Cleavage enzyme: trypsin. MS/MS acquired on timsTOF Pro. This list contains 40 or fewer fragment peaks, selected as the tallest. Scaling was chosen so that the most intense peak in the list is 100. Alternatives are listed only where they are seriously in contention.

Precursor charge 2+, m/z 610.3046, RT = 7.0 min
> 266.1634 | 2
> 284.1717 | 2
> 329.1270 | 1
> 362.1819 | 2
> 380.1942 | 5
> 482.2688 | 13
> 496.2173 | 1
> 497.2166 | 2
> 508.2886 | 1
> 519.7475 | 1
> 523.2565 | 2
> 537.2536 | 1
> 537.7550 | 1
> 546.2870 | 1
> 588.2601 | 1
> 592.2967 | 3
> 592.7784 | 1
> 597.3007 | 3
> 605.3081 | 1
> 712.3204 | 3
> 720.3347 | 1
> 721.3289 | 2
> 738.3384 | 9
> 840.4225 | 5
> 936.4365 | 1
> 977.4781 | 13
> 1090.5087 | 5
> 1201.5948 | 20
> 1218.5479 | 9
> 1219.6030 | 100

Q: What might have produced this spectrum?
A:
  ELHKDDPTHK, 0.99

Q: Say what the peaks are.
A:
- 284.1717: y2
- 482.2688: y4
- 597.3007: y5
- 712.3204: y6
- 840.4225: y7
- 977.4781: y8
- 380.1942: b3
- 508.2886: b4
- 738.3384: b6
- 936.4365: b8
- 537.2536: b9^2
- 266.1634: y2-18
- 362.1819: b3-18
- 605.3081: b5-18
- 720.3347: b6-18
- 721.3289: b6-17
- 1219.6030: prec
- 496.2173: HKDD internal
- 537.7550: b9^2 13C

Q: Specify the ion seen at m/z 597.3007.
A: Assignment for m/z 597.3007: y5, i.e. the last 5 residues (DPTHK), charge 1+.

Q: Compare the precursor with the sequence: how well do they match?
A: Referenced to the computed m/z of 610.3069, the error is -3.8 ppm.